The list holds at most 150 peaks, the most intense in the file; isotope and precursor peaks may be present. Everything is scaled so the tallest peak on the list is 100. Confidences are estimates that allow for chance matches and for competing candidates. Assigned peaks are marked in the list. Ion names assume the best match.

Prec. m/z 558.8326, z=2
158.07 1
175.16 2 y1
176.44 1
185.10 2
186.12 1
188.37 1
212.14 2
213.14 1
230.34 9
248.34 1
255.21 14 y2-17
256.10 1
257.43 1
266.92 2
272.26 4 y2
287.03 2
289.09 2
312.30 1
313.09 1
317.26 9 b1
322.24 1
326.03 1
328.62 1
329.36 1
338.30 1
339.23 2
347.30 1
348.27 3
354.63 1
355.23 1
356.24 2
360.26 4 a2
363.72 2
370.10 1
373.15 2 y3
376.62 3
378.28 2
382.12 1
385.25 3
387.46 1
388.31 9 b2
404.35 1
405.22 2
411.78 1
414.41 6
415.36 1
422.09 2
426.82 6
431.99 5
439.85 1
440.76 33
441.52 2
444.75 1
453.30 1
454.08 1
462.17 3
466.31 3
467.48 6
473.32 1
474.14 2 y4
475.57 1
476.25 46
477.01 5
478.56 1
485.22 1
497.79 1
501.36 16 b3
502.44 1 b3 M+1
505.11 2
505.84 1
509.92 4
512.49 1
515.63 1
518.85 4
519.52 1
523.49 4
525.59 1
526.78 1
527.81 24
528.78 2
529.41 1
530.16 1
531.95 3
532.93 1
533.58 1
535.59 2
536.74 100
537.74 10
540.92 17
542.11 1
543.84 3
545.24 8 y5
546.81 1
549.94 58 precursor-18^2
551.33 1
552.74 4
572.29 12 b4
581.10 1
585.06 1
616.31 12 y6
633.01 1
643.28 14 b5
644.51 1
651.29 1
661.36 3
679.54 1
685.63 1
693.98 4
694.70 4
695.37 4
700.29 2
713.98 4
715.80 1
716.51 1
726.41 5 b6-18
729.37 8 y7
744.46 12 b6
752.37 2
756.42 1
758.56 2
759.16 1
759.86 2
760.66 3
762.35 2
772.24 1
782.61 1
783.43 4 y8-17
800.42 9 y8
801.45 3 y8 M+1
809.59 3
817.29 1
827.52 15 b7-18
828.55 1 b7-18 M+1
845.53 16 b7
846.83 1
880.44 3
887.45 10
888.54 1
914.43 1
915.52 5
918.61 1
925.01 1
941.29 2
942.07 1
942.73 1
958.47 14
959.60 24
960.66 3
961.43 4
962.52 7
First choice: (+229.16)-SALAATTPR
Estimated confidence: confident, 99%
Competing matches: none in contention
Mods: a TMT 6/10/11-plex tag on the N-terminus; Calculated monoisotopic mass: 1115.6502 Da; Mass error: +0.4 ppm; Intensity explained: 32%; Bond coverage: 8 of 8; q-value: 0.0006; Measured neutral mass: 1115.651 Da; Order taken from the database: none

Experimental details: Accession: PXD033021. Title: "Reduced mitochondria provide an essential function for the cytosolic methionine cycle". The sample derives from Paratrimastix pyriformis. Sample details: material: cells; tmt channels: differential centrifugation subcellular fractions (LOPIT). Digestion enzyme: trypsin. The instrument was Orbitrap Fusion, and the fragmentation method was CID. Fragment masses are of low resolution, good to about 0.5 m/z.